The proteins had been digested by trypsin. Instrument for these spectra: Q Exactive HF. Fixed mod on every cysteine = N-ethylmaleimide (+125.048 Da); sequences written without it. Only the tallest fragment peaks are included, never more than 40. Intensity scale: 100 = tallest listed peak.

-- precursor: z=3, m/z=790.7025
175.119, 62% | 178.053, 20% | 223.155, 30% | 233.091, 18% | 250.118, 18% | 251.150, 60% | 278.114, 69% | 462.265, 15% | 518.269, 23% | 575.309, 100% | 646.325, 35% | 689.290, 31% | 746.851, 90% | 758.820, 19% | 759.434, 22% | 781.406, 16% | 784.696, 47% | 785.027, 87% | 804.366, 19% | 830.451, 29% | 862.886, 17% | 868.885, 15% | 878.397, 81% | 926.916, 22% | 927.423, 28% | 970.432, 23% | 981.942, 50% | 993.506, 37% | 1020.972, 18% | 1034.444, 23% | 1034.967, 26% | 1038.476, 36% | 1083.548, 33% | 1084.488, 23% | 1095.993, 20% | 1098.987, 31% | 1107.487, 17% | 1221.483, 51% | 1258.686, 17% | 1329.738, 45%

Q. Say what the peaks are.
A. y9++ at 575.309 | y11++ at 746.851 | precursor-NH3+++ at 785.027 | b7 at 878.397 | b2 at 278.114 | y1 at 175.119 | b9 at 1221.483 | y15-NH3++ at 981.942 | precursor-H2O+++ at 784.696 | y8 at 993.506 | y16-NH3++ at 1038.476 | y5 at 646.325 | b10++ at 689.290 | y7 at 830.451 | b14++ 13C at 927.423 | b15++ at 970.432 | y4 at 518.269 | b14++ at 926.916 | y12++ at 804.366 | a2 at 250.118 | b13++ at 862.886 | y13++ at 868.885

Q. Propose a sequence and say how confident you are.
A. YNISREDCDRYALQSQQR
Estimated confidence: 0.99

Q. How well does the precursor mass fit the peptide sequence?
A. Using the theoretical m/z of 790.7012, one obtains an error of +1.6 ppm.

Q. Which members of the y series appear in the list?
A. y1, y4, y5, y7, y8, y9, y11, y12 and y13.